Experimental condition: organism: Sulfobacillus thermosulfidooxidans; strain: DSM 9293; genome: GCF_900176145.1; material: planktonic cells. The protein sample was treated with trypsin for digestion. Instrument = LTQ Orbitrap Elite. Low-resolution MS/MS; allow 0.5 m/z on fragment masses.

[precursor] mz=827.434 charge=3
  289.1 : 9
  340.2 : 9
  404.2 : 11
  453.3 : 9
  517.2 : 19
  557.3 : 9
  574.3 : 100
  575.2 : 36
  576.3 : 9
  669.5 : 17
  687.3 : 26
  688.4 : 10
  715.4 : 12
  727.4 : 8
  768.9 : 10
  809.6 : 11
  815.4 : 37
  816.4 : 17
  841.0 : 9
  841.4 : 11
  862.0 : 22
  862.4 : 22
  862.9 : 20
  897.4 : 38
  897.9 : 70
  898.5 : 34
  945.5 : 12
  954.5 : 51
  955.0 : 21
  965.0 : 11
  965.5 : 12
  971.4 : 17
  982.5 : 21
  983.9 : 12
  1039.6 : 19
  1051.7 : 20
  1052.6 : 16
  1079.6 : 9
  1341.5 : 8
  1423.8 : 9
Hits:
- LLILSEGPEVGADEIEGALGLDNR	0.99
PTMs: none
Backbone bonds with an ion: 14 of 23
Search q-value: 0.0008
Order not shown by the fragments: G7-V10, G11-E14, N23-R24
Fragment ions: y_2+ (289.1) | b_3+ (340.2) | y_3+ (404.2) | b_4+ (453.3) | y_4+ (517.2) | y_5-NH3+ (557.3) | y_5+ (574.3) | y_5+ isotope (575.2) | b_6+ (669.5) | y_6+ or y_13++ (687.3) | y_14++ (715.4) | b_15++ (768.9) | y_8+ (815.4) | y_8+ isotope (816.4) | b_17++ (862.4) | b_18++ (897.4) | b_19-H2O++ or b_19-NH3++ (945.5) | b_19++ (954.5) | y_19++ (971.4) | b_20++ (982.5) | b_10+ (1051.7) | b_10+ isotope (1052.6) | b_14+ (1423.8)